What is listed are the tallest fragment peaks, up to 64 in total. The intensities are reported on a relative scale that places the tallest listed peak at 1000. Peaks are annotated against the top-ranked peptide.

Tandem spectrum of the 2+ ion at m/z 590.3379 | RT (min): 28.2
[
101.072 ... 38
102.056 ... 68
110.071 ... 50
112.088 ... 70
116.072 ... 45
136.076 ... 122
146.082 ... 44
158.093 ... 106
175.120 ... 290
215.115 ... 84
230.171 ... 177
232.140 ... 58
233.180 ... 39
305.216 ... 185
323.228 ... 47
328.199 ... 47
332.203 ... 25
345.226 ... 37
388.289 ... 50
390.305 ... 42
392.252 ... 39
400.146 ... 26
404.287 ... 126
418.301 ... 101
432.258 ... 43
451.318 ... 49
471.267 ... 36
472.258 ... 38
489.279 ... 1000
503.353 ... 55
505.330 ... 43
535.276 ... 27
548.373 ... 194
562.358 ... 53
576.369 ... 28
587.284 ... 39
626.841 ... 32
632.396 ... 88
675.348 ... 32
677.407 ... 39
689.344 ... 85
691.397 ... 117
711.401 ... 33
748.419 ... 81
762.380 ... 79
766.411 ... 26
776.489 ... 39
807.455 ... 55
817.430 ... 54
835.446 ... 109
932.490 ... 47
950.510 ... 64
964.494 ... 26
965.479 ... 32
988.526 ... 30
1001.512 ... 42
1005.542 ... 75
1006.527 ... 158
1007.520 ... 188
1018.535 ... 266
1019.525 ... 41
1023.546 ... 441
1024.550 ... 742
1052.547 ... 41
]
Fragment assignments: R-NH3 immonium (112.088), y1-NH3 (158.093), y1 (175.120), y2-NH3 (215.115), y2 (232.140), cleaved tag (305.216), y3-NH3 (328.199), y3 (345.226), a1 (390.305), b1 (418.301), y4 (432.258), y5-H2O (471.267), y5-NH3 (472.258), y5 (489.279), b2 (505.330), a3 (548.373), b3 (576.369), y6-NH3 (587.284), y7 (675.348), b4 (691.397), b5 (748.419), y8 (762.380), a6 (807.455), b6 (835.446)
Best candidate: [TMTpro]-LSADGSLGR [very strong]
PTMs: a TMTpro tag on the N-terminus
Mass error: +2.8 ppm
Matched intensity: 44%
Backbone bonds with an ion: 8 of 8
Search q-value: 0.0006
From protein: Ras and Rab interactor 1 (Rin1, Q921Q7)
Residues: 445-453
Taxon: Mus musculus

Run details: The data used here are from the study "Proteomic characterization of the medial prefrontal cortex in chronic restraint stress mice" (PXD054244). organism=Mus musculus. Sample details: material: medial prefrontal cortex. Enzymatic digestion was performed using trypsin. What were the spectra measured on? Orbitrap Fusion Lumos.